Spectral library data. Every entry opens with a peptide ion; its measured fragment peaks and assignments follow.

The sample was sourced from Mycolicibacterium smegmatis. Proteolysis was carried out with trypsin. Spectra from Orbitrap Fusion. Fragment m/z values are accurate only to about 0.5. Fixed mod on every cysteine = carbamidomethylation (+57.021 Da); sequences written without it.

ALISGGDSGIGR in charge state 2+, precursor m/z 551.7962
129.21 88
130.13 58
143.13 63
147.11 55
155.06 109
157.12 416 a2+ or y1-H2O+
169.08 47
171.06 42
173.12 188
175.11 91 y1+
185.23 793 b2+
186.13 79
199.16 60
201.18 202
213.22 176
221.12 56
225.15 49
227.07 49
228.21 43
229.10 42
232.22 57 y2+
238.08 41
238.99 44
256.05 69
270.25 184 a3+
281.10 47
298.23 62 b3+
317.21 64
333.24 47
355.38 54
402.23 75 y4+
450.82 49
462.22 66
470.51 42
489.33 347 y5+
490.26 57 y5+ iso1
500.24 43
519.91 119
533.39 64
534.28 46
589.40 43
591.23 51
604.34 56 y6+
661.30 108 y7+
662.31 75
703.40 80
704.40 48
718.37 334 y8+
719.37 399
720.31 124
774.41 45
775.34 82
787.50 45
788.45 51 y9-NH3+
805.37 999 y9+
806.41 246 y9+ iso1
815.36 58
832.34 52
889.46 464
890.48 234
891.47 40
918.50 338 y10+
919.41 47 y10+ iso1
1004.49 73
Probability correct: 99%

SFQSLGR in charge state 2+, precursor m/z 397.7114
120.22 107 immonium F
129.05 71
130.06 39
131.18 23
136.08 155
138.13 57
141.05 23
144.09 47
146.06 49
147.07 49
155.05 27
157.96 99
159.04 37
162.09 152
163.12 40
165.14 44
170.03 24
171.09 50
172.16 61
173.10 101
175.10 226 y1+
181.09 26
187.13 26
195.10 25
197.23 29
198.14 45
199.20 75
201.06 24
207.13 999 a2+
208.11 68
215.16 124 y2-NH3+
216.22 24
217.19 37
226.20 25
232.13 180 y2+
233.06 23
235.16 173 b2+
236.02 28
239.23 38
240.06 27
244.15 39
271.87 159 y5-H2O++
311.17 35
328.26 77
334.11 27
345.28 108 y3+
350.19 38
363.18 30 b3+
368.22 33
414.41 44
415.32 23
432.24 337 y4+
433.31 43 y4+ iso1
482.28 25
490.22 24
531.37 52
532.20 42
542.37 101 y5-H2O+
543.33 270 y5-NH3+
544.42 42 y5-NH3+ iso1
560.34 432 y5+
561.33 92 y5+ iso1
577.32 57
593.33 25
Probability correct: 98%

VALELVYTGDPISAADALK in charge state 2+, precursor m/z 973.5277
129.06 287 y1-H2O+
130.15 179
136.18 599 immonium Y
143.14 146 a2+
147.03 191 y1+
157.11 194
159.07 388
171.07 226 b2+
175.13 203
185.16 276
187.16 169
199.21 195
200.22 231
201.13 153
213.19 190
215.12 162
228.14 161
243.19 238 y2-NH3+
278.10 231
284.26 198 b3+
299.26 171
300.14 182
314.18 245
342.14 196
357.29 177
358.15 237
395.31 172 b4-H2O+
413.26 422 b4+
427.27 434
432.11 160
455.41 166
484.14 159
510.26 164
512.26 364
526.33 629 b5+
532.29 166
607.14 156
625.43 240 b6+
675.44 249 y7+
719.50 176
827.56 152
840.67 153
854.11 153
882.35 179
885.53 656 y9+
886.51 200 y9+ iso1
943.64 177
957.68 185
986.13 147
1000.37 209
1029.84 211
1038.31 162
1047.69 249
1057.58 403 y11+
1058.63 217 y11+ iso1
1101.92 176
1130.35 149
1138.40 216
1147.84 173
1158.67 764 y12+
1167.57 162
1238.39 189
1321.70 999 y13+
1322.79 322 y13+ iso1
Probability correct: 99%

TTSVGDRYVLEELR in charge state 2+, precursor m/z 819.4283
129.05 252
136.21 283 immonium Y
157.10 385 y1-H2O+
158.16 148
159.13 340
175.18 831 y1+ or a2+
185.22 399 b2-H2O+
187.19 223
196.92 214
199.17 180
203.12 212 b2+
213.11 166
240.12 194
242.12 228
243.17 150
270.04 191
272.10 190 b3-H2O+
288.24 978 y2+
300.07 201
317.12 177
326.25 246
332.20 196
341.18 223
344.34 171
382.21 163
384.14 335
403.06 251
417.41 165 y3+
455.03 849
470.11 165
472.59 203
531.89 210
539.38 746 y8++
560.95 999
561.80 264
562.70 305
572.70 157
577.78 171
611.21 156
623.53 158
659.13 173
673.19 323
689.33 169
704.43 393
713.58 231
715.23 196
723.74 191
743.65 203
755.58 336
758.54 441 y6+
793.25 183
795.55 181
797.51 372
810.74 514 parent-H2O++
868.13 153
906.15 207
913.23 205
959.97 196
1036.92 174
1129.50 198
1322.61 252
1334.97 191
1335.78 166
1350.60 165 b12+
Probability correct: 99%

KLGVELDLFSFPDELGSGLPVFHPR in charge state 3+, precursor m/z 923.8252
120.25 216 immonium F
129.20 220
136.03 167
159.03 163
169.10 258
175.15 342 y1+
185.15 196
197.13 175
199.13 320
201.13 164
213.14 334
227.11 142
230.05 128
245.07 136
272.19 494 y2+
314.19 161
328.23 126 y5++
342.10 606
343.09 133
359.12 129
376.62 235
377.37 192
409.20 196 y3+
455.24 165
512.21 156
556.35 368 y4+
557.35 163 y4+ iso1
576.25 132
606.40 158
646.40 485
647.39 225
693.37 178
706.18 179
712.58 202 y13++
735.44 153 y6-NH3+
752.39 999 y6+
753.43 566 y6+ iso1
754.35 192
755.50 212 b7+
806.41 148
834.95 151
835.85 135
868.53 181 b8+
1009.62 198 y9+
1010.57 156 y9+ iso1
1015.70 210 b9+
1016.73 128 b9+ iso1
1066.53 648 y10+
1067.54 450 y10+ iso1
1068.61 223
1091.04 255
1092.36 161
1098.65 212 b21-H2O++
1102.60 166 b10+
1103.57 146 b10+ iso1
1180.63 159
1205.85 140
1223.98 172
1224.98 160
1236.59 140
1249.70 185 b11+ or b23++
1250.70 314
1251.73 156
1259.83 219
Probability correct: 99%